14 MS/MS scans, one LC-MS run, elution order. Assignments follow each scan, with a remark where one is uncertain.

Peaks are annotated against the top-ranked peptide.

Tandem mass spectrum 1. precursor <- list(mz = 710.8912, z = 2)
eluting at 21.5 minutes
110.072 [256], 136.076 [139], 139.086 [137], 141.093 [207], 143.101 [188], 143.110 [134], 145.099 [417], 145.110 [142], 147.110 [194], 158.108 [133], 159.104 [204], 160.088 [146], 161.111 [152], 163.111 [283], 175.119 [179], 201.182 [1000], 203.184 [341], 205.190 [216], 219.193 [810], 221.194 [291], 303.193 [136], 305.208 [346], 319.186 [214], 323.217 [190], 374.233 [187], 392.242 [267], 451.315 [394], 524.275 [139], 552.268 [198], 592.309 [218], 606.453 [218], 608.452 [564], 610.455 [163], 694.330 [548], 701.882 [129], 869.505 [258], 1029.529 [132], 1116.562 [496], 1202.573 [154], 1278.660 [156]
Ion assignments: 451.32 [y1 +K[iTRAQ8plex]], 869.51 [y5], 1029.53 [y6 +C[Carbamidomethyl]], 392.24 [b1 +[iTRAQ8plex]-S], 552.27 [b2 +C[Carbamidomethyl]], 524.28 [a2], 701.88 [parent-H2O²⁺], 136.08 [imm(Y)]
First choice: [iTRAQ8plex]-SC[Carbamidomethyl]PTGYK[iTRAQ8plex] (40%)
Observed mass: 1419.768 Da

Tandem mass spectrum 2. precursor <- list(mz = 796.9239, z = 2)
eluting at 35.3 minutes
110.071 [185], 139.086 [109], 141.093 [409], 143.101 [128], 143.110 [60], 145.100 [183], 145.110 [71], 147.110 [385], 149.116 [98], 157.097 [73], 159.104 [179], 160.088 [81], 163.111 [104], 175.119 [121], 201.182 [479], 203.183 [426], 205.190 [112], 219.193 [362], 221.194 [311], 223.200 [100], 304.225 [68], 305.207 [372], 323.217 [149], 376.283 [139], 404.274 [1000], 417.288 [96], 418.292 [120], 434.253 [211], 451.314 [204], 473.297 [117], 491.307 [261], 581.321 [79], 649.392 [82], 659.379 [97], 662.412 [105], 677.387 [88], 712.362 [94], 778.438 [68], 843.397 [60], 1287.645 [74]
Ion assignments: 451.31 [y1 +K[iTRAQ8plex]], 662.41 [y3 +PN], 434.25 [b1 +[iTRAQ8plex]-E], 581.32 [b2 +F], 712.36 [b3 +M], 843.40 [b4 +M]
First choice: [iTRAQ8plex]-EFMMSPNK[iTRAQ8plex] via the M+1 peak (75%)
Observed mass: 1591.833 Da (M+1 peak)

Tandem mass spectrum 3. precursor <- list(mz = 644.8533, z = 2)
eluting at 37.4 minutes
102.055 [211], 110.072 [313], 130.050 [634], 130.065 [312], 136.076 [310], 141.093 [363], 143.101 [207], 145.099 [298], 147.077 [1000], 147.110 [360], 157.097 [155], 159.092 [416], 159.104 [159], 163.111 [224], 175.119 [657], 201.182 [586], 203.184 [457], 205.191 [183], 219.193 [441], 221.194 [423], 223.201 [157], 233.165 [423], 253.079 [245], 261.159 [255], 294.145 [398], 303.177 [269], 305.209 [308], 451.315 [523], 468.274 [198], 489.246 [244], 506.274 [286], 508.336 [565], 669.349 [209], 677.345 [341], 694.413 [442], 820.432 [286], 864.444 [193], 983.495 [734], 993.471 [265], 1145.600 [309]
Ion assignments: 175.12 [y1 +R], 506.27 [y4 +PSF], 820.43 [y7 +SNL], 468.27 [b1 +[iTRAQ8plex]-Y], 669.35 [b3 +SN], 489.25 [y4-NH3], 136.08 [imm(Y)]
First choice: [iTRAQ8plex]-YSNLPSFR via the M+1 peak (95%)
Mods: an iTRAQ 8-plex tag on the N-terminus
Theoretical neutral mass: 1286.6926 Da
Bonds covered: 4 of 7
Protein: Putative lysosome membrane protein 2-like (C7M84_020430, A0A423SC15)
Observed mass: 1287.692 Da (M+1 peak)
Order taken from the database: S2-N3, P5-F7

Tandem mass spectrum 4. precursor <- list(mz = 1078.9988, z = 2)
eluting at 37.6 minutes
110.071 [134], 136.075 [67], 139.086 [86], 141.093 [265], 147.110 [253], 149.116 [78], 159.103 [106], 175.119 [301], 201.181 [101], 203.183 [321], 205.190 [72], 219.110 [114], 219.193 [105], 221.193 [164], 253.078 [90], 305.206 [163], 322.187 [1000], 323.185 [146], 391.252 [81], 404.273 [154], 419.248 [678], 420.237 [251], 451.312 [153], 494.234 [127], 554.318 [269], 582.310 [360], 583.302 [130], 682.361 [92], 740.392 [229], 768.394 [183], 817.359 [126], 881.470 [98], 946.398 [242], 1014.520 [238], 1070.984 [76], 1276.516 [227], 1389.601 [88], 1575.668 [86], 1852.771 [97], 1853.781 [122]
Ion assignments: 175.12 [y1 +R], 322.19 [y2 +F], 494.23 [y4 +GD], 817.36 [y7 +GHE], 946.40 [y8 +E], 1276.52 [y12], 1389.60 [y13 +I], 1575.67 [y14 +W], 582.31 [b2 +[iTRAQ8plex]-NY], 768.39 [b3 +W], 881.47 [b4 +I], 554.32 [a2], 740.39 [a3], 110.07 [imm(H)], 136.08 [imm(Y)]
First choice: [iTRAQ8plex]-NYWIGASDEGHEGDFR (99%)
Mods: an iTRAQ 8-plex tag on the N-terminus
Theoretical neutral mass: 2155.9866 Da
Bonds covered: 8 of 15
Protein: C-type lectin (C7M84_004869, A0A3R7P632)
Observed mass: 2155.983 Da
Termini: one end was not made by the enzyme
Order taken from the database: N1-Y2, G5-D8, G10-E12, G13-D14

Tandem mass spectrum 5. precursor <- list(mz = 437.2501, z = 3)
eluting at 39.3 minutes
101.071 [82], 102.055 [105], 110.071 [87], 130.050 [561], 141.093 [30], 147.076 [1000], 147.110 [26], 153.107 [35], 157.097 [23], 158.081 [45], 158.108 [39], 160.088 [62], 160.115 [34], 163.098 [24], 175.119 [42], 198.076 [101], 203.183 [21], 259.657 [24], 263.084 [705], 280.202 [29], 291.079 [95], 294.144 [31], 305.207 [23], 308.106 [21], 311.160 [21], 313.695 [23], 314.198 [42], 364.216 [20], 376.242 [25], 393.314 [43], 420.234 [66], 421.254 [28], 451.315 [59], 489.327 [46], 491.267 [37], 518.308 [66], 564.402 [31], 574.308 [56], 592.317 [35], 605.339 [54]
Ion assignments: 175.12 [y1 +R], 421.25 [y3 +FV], 518.31 [y4 +P], 259.66 [y4²⁺], 605.34 [y5 +S], 420.23 [b1 +[iTRAQ8plex]-D], 491.27 [b2 +A], 592.32 [b3 +T], 574.31 [b3-H2O]
First choice: [iTRAQ8plex]-DATLSPFVR (90%)
Mods: an iTRAQ 8-plex tag on the N-terminus
Theoretical neutral mass: 1308.7345 Da
Bonds covered: 7 of 8
Protein: Putative chondroadherin-like protein (C7M84_004348, A0A423TKQ5)
Observed mass: 1308.728 Da
Termini: one end was not made by the enzyme
Order taken from the database: F7-V8

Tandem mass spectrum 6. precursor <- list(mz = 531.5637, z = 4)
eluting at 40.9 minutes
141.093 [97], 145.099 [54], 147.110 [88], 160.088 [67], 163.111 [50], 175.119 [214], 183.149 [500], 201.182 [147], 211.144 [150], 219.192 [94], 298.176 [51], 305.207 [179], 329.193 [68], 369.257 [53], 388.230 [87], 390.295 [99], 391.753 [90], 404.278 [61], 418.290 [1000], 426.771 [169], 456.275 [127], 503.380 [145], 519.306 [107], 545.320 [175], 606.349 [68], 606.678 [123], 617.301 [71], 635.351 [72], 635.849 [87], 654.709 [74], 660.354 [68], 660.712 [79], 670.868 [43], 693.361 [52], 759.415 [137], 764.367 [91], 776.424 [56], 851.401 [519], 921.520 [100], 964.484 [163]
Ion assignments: 175.12 [y1 +R], 329.19 [y3 +PG], 391.75 [y7²⁺], 456.28 [y8²⁺ +E], 635.85 [y11²⁺ +MID], 693.36 [y12²⁺ +D], 369.26 [b1²⁺ +[iTRAQ8plex]-K[iTRAQ8plex]], 426.77 [b2²⁺ +D], 606.35 [b5²⁺ +MID], 670.87 [b6²⁺ +E]
First choice: [iTRAQ8plex]-K[iTRAQ8plex]DMIDEALLRPGR via the M+1 peak (99%)
Mods: an iTRAQ 8-plex tag on the N-terminus and an iTRAQ 8-plex tag on K1
Theoretical neutral mass: 2121.2190 Da
Bonds covered: 6 of 12
Protein: Vesicle-fusing ATPase (C7M84_017297, A0A3R7P9S4)
Observed mass: 2122.226 Da (M+1 peak)
Order taken from the database: M3-D5, A7-R10, P11-G12

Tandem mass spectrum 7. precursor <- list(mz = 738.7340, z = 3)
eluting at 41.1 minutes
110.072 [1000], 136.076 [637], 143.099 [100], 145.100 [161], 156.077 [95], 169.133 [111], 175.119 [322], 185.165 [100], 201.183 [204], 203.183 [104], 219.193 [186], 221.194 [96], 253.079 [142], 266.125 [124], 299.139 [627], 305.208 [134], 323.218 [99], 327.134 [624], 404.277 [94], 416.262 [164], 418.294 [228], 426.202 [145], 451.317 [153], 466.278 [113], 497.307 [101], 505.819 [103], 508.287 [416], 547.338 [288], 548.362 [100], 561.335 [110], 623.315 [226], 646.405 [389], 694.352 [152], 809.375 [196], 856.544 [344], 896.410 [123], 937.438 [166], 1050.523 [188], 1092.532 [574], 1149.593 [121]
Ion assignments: 175.12 [y1 +R], 416.26 [y3 +QI], 694.35 [y5 +YD], 809.38 [y6 +D], 896.41 [y7 +S], 1092.53 [y9 +PV], 418.29 [b1 +[iTRAQ8plex]-I], 547.34 [b2 +E], 646.41 [b3 +V], 856.54 [b5 +PL], 497.31 [b6²⁺ +H], 561.34 [b7²⁺ +Q], 266.13 [HQ internal], 110.07 [imm(H)], 136.08 [imm(Y)]
First choice: [iTRAQ8plex]-IEVPLHQPVSDYDQIR via the M+1 peak (99%)
Mods: an iTRAQ 8-plex tag on the N-terminus
Theoretical neutral mass: 2212.1795 Da
Bonds covered: 11 of 15
Protein: NACHT domain-containing protein (C7M84_024196, A0A3R7QLG6)
Observed mass: 2213.180 Da (M+1 peak)
Order taken from the database: P4-L5, P8-V9, Y12-D13, Q14-I15

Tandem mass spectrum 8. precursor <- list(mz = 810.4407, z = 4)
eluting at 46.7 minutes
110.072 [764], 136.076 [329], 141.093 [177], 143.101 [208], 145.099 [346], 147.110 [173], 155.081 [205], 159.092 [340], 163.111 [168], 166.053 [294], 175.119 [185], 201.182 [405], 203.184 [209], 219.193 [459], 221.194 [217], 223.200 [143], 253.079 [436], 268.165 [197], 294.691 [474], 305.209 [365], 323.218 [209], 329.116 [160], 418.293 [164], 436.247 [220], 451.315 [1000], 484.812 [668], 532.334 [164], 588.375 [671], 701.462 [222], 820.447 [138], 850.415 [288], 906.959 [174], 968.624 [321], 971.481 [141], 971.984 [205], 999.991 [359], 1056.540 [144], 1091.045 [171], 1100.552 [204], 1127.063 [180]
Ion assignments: 451.32 [y1 +K[iTRAQ8plex]], 588.38 [y2 +H], 294.69 [y2²⁺], 701.46 [y3 +I], 968.62 [y6 +PGI], 484.81 [y6²⁺], 436.25 [b1 +[iTRAQ8plex]-M], 850.42 [b13²⁺], 906.96 [b14²⁺ +I], 971.48 [b15²⁺ +E], 999.99 [b16²⁺ +G], 1056.54 [b17²⁺ +L], 1091.05 [b18-H2O²⁺], 1127.06 [b19-NH3²⁺], 155.08 [PG internal], 268.17 [PGI internal], 110.07 [imm(H)], 971.98 [b15²⁺ M+1]
First choice: [iTRAQ8plex]-MFTGSVSDGREVEIEGLSAPGIIHK[iTRAQ8plex] via the M+1 peak (90%)
Mods: an iTRAQ 8-plex tag on the N-terminus and an iTRAQ 8-plex tag on K25
Theoretical neutral mass: 3236.7325 Da
Bonds covered: 10 of 24
Protein: 10-formyltetrahydrofolate dehydrogenase (C7M84_014802, A0A3R7PD39)
Observed mass: 3237.734 Da (M+1 peak)
Order taken from the database: F2-E13, S18-A19, P20-I22

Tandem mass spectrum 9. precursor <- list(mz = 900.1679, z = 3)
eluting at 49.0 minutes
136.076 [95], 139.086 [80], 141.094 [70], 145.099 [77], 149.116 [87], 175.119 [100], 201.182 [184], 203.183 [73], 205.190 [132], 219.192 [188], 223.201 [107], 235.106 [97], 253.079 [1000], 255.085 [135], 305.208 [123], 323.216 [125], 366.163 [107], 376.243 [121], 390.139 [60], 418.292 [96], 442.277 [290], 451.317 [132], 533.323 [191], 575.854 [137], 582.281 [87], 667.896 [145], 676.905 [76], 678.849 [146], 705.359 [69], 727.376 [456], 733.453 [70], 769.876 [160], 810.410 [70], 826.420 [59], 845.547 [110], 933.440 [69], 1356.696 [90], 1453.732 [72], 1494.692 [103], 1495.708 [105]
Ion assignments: 175.12 [y1 +R], 442.28 [y4 +PIG], 933.44 [y9], 575.85 [b5²⁺], 676.91 [b7²⁺ +TT], 733.45 [b8²⁺ +L], 667.90 [b7-H2O²⁺]
First choice: [iTRAQ8plex]-K[iTRAQ8plex]NALDTTLVQATSGMDPIGR via the M+2 peak (90%)
Mods: an iTRAQ 8-plex tag on the N-terminus and an iTRAQ 8-plex tag on K1
Theoretical neutral mass: 2695.4788 Da
Bonds covered: 6 of 19
Observed mass: 2697.482 Da (M+2 peak)
Order taken from the database: K1-D5, V9-A11, T12-D16, P17-G19

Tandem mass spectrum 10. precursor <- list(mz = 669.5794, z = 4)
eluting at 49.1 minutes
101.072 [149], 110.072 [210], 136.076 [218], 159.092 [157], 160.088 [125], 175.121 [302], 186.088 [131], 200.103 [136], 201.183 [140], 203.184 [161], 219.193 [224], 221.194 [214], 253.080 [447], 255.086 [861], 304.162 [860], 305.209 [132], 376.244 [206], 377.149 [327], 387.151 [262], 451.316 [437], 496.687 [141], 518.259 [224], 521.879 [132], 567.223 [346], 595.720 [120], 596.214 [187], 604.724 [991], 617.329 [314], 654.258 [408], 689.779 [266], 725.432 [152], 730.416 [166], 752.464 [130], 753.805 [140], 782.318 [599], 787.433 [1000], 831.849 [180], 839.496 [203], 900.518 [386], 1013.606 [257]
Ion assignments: 175.12 [y1 +R], 304.16 [y2 +E], 518.26 [y4 +VD], 617.33 [y5 +V], 730.42 [y6 +L], 787.43 [y7 +G], 900.52 [y8 +L], 1013.61 [y9 +L], 496.69 [b9²⁺], 604.72 [b11²⁺ +TD], 654.26 [b12²⁺ +V], 689.78 [b13²⁺ +A], 753.81 [b14²⁺ +Q], 782.32 [b15²⁺ +G], 521.88 [b15³⁺], 831.85 [b16²⁺ +V], 725.43 [y14-H2O²⁺], 595.72 [b11-H2O²⁺], 596.21 [b11-NH3²⁺], 186.09 [QG internal], 200.10 [AQ internal], 387.15 [EEGA internal], 101.07 [imm(Q)], 110.07 [imm(H)]
First choice: HC[Carbamidomethyl]HEEGAGNTDVAQGVLLGLVVDER (99%)
Mods: carbamidomethylation on C2
Theoretical neutral mass: 2674.2769 Da
Bonds covered: 14 of 24
Protein: Eukaryotic translation initiation factor 3 subunit H (C7M84_023271, A0A3R7MJQ0)
Observed mass: 2674.288 Da
Order taken from the database: H1-N9, T10-D11, V22-D23

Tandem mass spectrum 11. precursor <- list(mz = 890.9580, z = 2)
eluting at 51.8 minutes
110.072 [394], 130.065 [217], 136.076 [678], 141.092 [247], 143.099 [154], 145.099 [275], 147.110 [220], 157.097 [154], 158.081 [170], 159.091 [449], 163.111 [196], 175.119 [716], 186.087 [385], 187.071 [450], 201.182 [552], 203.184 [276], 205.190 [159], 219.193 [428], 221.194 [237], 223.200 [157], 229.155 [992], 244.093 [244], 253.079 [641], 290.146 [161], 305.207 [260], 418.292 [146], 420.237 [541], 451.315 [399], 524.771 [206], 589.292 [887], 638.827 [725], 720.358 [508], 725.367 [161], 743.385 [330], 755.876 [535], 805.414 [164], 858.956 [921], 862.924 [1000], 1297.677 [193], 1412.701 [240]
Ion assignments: 175.12 [y1 +R], 290.15 [y2 +D], 420.24 [b1 +[iTRAQ8plex]-D], 1297.68 [y12-CH4SO], 858.96 [parent-CH4SO²⁺]
First choice: [iTRAQ8plex]-DM[Oxidation]VVEAIENLGDR (35%) / [iTRAQ8plex]-LGSSQSQNTRQDR (5%)
Observed mass: 1779.901 Da

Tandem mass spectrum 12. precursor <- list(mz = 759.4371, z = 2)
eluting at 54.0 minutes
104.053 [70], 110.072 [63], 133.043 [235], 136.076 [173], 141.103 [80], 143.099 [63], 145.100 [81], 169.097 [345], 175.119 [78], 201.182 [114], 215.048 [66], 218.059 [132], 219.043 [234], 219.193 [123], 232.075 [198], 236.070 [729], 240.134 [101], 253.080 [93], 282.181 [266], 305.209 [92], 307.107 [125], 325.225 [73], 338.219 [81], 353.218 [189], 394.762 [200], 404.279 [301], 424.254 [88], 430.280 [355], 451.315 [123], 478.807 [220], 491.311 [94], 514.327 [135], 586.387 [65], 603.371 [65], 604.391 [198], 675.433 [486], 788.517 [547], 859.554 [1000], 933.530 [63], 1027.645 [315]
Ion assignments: 236.07 [y2 +C[Carbamidomethyl]G], 307.11 [y3 +A], 404.28 [b1 +[iTRAQ8plex]-V], 491.31 [b2 +S], 604.39 [b3 +L], 675.43 [b4 +A], 788.52 [b5 +L], 859.55 [b6 +A], 1027.65 [b8 +PA], 218.06 [y2-H2O], 586.39 [b3-H2O], 141.10 [AP-CO internal], 169.10 [AP internal], 232.08 [AC[Carbamidomethyl] internal], 240.13 [APA internal], 282.18 [LAP internal], 353.22 [ALAP internal], 424.25 [PALAA internal], 133.04 [imm(C(cam))], 305.21 [whole tag]
First choice: [iTRAQ8plex]-VSLALAPALAAC[Carbamidomethyl]G (99%)
Mods: an iTRAQ 8-plex tag on the N-terminus and carbamidomethylation on C12
Theoretical neutral mass: 1516.8590 Da
Bonds covered: 9 of 12
Protein: Spermatogonial stem-cell renewal factor (C7M84_019389, A0A3R7P724)
Observed mass: 1516.860 Da
Termini: one end was not made by the enzyme
Order taken from the database: P7-A8, L9-A10, C12-G13

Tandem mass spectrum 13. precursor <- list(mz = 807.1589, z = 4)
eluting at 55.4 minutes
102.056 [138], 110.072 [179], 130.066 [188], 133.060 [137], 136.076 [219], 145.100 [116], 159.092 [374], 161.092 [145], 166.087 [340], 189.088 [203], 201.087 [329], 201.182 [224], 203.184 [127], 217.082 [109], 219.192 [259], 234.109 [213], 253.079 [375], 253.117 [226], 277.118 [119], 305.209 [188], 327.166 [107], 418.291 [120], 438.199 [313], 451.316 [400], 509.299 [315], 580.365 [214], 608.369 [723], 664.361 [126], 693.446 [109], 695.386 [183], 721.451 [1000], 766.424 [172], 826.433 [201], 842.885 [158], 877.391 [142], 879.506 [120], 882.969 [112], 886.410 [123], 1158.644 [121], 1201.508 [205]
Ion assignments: 451.32 [y1 +K[iTRAQ8plex]], 580.37 [y2 +E], 695.39 [y3 +D], 766.42 [y4 +A], 879.51 [y5 +L], 1201.51 [b7], 882.97 [y14-NH3²⁺], 102.06 [imm(E)], 159.09 [imm(W)], 305.21 [whole tag]
First choice: [iTRAQ8plex]-M[Oxidation]DWFDADIETQLTSGTTILADEK[iTRAQ8plex] via the M+1 peak (85%)
Mods: an iTRAQ 8-plex tag on the N-terminus, oxidation on M1 and an iTRAQ 8-plex tag on K23
Theoretical neutral mass: 3223.6056 Da
Bonds covered: 6 of 22
Protein: protein-tyrosine-phosphatase (C7M84_002575, A0A423TQH5)
Observed mass: 3224.606 Da (M+1 peak)
Order taken from the database: M1-D7, I8-I18

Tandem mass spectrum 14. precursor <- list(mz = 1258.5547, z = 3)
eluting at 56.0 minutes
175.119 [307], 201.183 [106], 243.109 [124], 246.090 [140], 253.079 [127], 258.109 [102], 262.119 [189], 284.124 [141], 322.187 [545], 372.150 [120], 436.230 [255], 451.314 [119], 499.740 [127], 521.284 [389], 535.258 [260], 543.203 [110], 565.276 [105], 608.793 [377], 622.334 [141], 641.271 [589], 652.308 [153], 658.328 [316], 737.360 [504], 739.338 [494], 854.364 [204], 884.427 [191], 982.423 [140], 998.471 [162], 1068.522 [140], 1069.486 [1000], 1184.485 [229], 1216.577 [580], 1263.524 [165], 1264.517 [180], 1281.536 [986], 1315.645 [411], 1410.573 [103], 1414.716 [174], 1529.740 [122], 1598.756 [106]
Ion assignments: 175.12 [y1 +R], 322.19 [y2 +F], 436.23 [y3 +N], 565.28 [y4 +E], 652.31 [y5 +S], 739.34 [y6 +S], 854.36 [y7 +D], 982.42 [y8 +Q], 1184.49 [y10 +N[Deamidated]S], 1281.54 [y11 +P], 641.27 [y11²⁺], 1410.57 [y12 +E], 521.28 [b2 +[iTRAQ8plex]-TD], 622.33 [b3 +T], 737.36 [b4 +N[Deamidated]], 884.43 [b5 +F], 998.47 [b7 +GG], 1216.58 [b9 +AF], 1315.65 [b10 +V], 1414.72 [b11 +V], 1529.74 [b12 +D], 1263.52 [y11-H2O], 1264.52 [y11-NH3], 1598.76 [b13-H2O], 243.11 [NQ internal], 246.09 [MN internal], 258.11 [QE internal], 262.12 [NF internal], 372.15 [NQE internal], 543.20 [PN[Deamidated]SQD internal]
First choice: [iTRAQ8plex]-TDTN[Deamidated]FGGAFVVDSIMNFNQEPN[Deamidated]SQDSSENFR (85%) / [iTRAQ8plex]-TDTN[Deamidated]FGGAFVVDSIMNFNQEPNSQ[Deamidated]DSSENFR (15%)
Mods: an iTRAQ 8-plex tag on the N-terminus, deamidation on N4 and deamidation on N22
Theoretical neutral mass: 3772.6742 Da
Bonds covered: 20 of 30
Protein: Peptidase M28 domain-containing protein (C7M84_012066, A0A423SZU1)
Observed mass: 3772.642 Da
Order taken from the database: T1-D2, A8-F9, S13-Q19, N22-S23

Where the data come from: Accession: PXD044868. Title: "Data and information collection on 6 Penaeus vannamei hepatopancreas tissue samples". The origin of the sample is Penaeus vannamei. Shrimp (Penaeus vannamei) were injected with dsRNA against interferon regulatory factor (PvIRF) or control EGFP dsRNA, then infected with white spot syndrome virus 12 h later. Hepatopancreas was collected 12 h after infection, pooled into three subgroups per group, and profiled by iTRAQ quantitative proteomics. Hepatopancreas protein extraction, iTRAQ labelling of pooled subgroups (3 per group), LC-MS/MS on a Q Exactive HF. The protease here was trypsin. Instrument for these spectra: Q Exactive HF.